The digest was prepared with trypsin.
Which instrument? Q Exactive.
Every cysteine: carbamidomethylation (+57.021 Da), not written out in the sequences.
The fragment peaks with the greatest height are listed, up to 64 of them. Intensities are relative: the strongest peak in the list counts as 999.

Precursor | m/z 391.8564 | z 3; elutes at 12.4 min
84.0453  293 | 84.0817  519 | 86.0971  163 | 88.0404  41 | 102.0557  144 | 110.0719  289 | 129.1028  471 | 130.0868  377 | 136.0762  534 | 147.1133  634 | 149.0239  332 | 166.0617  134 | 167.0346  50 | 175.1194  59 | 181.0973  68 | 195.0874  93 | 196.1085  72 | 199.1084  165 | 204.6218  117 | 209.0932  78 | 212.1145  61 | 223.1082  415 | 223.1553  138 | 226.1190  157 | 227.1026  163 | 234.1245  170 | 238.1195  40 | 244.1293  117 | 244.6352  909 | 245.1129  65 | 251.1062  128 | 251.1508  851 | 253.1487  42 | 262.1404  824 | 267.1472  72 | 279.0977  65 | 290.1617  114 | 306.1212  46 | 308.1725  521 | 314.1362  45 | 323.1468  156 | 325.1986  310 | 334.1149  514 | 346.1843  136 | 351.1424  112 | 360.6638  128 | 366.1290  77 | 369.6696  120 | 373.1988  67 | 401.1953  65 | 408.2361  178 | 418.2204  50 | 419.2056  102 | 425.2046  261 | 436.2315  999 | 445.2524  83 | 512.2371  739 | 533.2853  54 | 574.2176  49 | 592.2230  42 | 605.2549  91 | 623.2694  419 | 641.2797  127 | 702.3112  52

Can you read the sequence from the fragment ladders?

The precursor m/z of 391.8564 at charge 3+ translates to a neutral mass of 1172.547 Da.

Beginning at water plus a proton (19.018), read the y ions from the C-terminus:
y1 147.1133: +128.0955 = K
y2 262.1404: +115.0271 = D
y3 425.2046: +163.0642 = Y
y4 512.2371: +87.0325 = S
y5 641.2797: +129.0426 = E
Last y ion to MH+: 532.27 = unidentified residues

b series | from N-terminus | start H+ (1.007):
b2 251.1508: +250.1435 = possibly H + L/I (order not shown)
b3 308.1725: +57.0217 = G
b4 436.2315: +128.0590 = Q
b5 533.2853: +97.0538 = P

Reading, N- to C-terminus: [gap 250.1435]GQPESYDK (unresolved stretches are given as masses).

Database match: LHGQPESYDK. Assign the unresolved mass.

- LH: calculated 250.143, observed 250.1435
Its calculated mass is 1172.546 Da, and the precursor gives 1172.547.

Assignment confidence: 99%
Marked peaks: b4 at 436.2315; b2 at 251.1508; y2 at 262.1404; y4 at 512.2371; y1 at 147.1133; immonium Y at 136.0762; b3 at 308.1725; immonium K-NH3 at 84.0817; y1-H2O at 129.1028; y5-H2O at 623.2694; y1-NH3 at 130.0868; immonium E-H2O at 84.0453; immonium H at 110.0719; y3 at 425.2046; a4 at 408.2361; internal-PE-CO at 199.1084; internal-PE at 227.1026; immonium L/I at 86.0971; internal-QP at 226.1190; internal-HGQ at 323.1468; immonium E at 102.0557; a2 at 223.1553; y6-H2O^2 at 360.6638; y5 at 641.2797; y6^2 at 369.6696; y2-H2O at 244.1293; b3-H2O at 290.1617; b4-NH3 at 419.2056; internal-HG at 195.0874; internal-PE-H2O at 209.0932; internal-SYD at 366.1290; b5^2 at 267.1472; internal-YD at 279.0977; y2-NH3 at 245.1129; b5 at 533.2853; b4-H2O at 418.2204; internal-PES at 314.1362; internal-PESYD at 592.2230; immonium D at 88.0404